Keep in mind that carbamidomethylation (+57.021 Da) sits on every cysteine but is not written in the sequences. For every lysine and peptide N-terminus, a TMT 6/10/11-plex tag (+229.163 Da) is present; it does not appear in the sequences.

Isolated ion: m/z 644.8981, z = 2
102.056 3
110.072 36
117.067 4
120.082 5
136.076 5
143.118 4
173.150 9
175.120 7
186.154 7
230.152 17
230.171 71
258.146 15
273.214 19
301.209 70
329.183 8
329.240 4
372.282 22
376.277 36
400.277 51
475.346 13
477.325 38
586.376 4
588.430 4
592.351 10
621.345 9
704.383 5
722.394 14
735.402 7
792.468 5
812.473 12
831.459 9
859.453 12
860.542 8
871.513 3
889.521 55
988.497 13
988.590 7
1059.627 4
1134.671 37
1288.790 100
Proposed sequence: AVPSLDTK
Probability correct: 0.99
Modifications: only the fixed ones
Formula: C52[13C]8H103N11[15N]2O17
Error: +1.0 ppm
Bond coverage: 6 of 7
Source protein: 2-hydroxychromene-2-carboxylate isomerase (H16_A0173, Q0KF96)
Position in protein: 206-213
Peak labels: precursor (1288.79), intact tag (230.17), b1 (301.21), y6 (889.52), b2 (400.28), y2 (477.33), y1 (376.28), a2 (372.28), a1 (273.21), b6 (812.47), y3 (592.35), y7 (988.59), y5 (792.47), y6-H2O (871.51)

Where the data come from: Sample species: Cupriavidus necator H16. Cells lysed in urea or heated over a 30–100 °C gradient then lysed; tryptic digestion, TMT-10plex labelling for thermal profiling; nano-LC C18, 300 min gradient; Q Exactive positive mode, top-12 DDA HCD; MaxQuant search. The sample: strain: H16; material: cells. The peptides result from digestion with trypsin. Spectra were acquired on Q Exactive. Fragment peaks have been charge-reduced to 1+ wherever their charge could be determined.